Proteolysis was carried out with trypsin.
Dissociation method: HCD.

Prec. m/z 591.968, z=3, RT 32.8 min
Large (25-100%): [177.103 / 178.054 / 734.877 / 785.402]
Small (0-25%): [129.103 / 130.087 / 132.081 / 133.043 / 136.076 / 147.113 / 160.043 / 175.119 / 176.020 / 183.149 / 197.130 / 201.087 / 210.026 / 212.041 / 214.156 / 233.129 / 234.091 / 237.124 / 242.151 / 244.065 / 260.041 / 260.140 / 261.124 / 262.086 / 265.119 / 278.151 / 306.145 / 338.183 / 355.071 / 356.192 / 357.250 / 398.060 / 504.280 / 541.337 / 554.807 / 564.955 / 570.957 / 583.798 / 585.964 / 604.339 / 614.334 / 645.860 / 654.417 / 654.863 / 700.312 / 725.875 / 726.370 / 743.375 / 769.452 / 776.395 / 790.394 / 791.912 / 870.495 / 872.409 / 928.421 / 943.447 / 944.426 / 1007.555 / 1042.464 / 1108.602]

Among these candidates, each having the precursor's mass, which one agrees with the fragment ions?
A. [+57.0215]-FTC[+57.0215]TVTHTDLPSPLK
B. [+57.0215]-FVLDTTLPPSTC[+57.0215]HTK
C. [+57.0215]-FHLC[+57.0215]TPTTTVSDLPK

Answer: A
b and y ions matched to peaks: 15 for A, 2 for B and 3 for C.

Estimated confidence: strong
Annotation:
129.103 y1-H2O
130.087 y1-NH3
133.043 imm C(cam)
147.113 y1
177.103 a1
234.091 internal TC[+57.0215]-CO
262.086 internal TC[+57.0215]
278.151 a2
306.145 b2
338.183 internal VTH
357.250 y3
504.280 y9^2
541.337 y5
554.807 y10^2
585.964 p-H2O^3
604.339 y11^2
645.860 y12-H2O^2
654.417 y6
654.863 y12^2
725.875 y13-H2O^2
726.370 y13-NH3^2
734.877 y13^2
769.452 y7
776.395 y14-H2O^2
785.402 y14^2
870.495 y8
1007.555 y9
1108.602 y10